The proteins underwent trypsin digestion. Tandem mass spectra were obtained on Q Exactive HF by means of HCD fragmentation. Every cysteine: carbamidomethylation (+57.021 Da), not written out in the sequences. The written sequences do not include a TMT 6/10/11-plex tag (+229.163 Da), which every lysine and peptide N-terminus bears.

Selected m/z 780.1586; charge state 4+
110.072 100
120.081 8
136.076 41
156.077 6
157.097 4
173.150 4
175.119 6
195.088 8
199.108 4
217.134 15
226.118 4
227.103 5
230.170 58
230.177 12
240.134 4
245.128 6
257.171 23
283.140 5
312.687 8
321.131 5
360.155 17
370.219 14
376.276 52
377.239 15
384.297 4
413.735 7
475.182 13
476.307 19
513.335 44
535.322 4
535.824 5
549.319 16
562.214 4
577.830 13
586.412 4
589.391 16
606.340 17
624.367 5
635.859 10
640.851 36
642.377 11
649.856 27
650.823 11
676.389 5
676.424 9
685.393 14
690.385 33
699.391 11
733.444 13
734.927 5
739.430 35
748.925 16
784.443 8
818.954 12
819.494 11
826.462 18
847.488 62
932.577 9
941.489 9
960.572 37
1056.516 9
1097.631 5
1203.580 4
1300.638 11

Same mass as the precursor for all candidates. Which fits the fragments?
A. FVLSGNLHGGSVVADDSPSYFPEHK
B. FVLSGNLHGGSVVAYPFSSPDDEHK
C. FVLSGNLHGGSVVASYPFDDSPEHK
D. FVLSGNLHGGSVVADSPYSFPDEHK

FVLSGNLHGGSVVASYPFDDSPEHK, candidate C. Matched fragment ions of the b and y series: 21 for A, 20 for B, 28 for C and 19 for D.

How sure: confident, 99%
Assigned peaks:
110.072  immonium H
847.488  b6
230.170  whole tag
376.276  y1
513.335  y2
136.076  immonium Y
960.572  b7
640.851  b11-H2O 2+
739.430  y4
690.385  b12-H2O 2+
649.856  b11 2+
257.171  y2 2+
476.307  b2
826.462  y5
606.340  b10 2+
360.155  int(PFD)
589.391  b3
549.319  b8 2+
748.925  b13 2+
377.239  b1
217.134  int(PF-CO)
370.219  y4 2+
577.830  b9 2+
733.444  b5
475.182  int(PFDD)
818.954  b15-H2O 2+
819.494  a6
1300.638  y9
699.391  b12 2+
650.823  y9 2+
642.377  y3
1056.516  y7
676.424  b4
932.577  a7
941.489  y6
120.081  immonium F
784.443  b14 2+
312.687  y3-H2O 2+
195.088  int(HG)
413.735  y5 2+
245.128  int(PF)
624.367  y3-H2O
1097.631  b8
227.103  int(PE)
199.108  int(PE-CO)
1203.580  y8
562.214  int(PFDDS)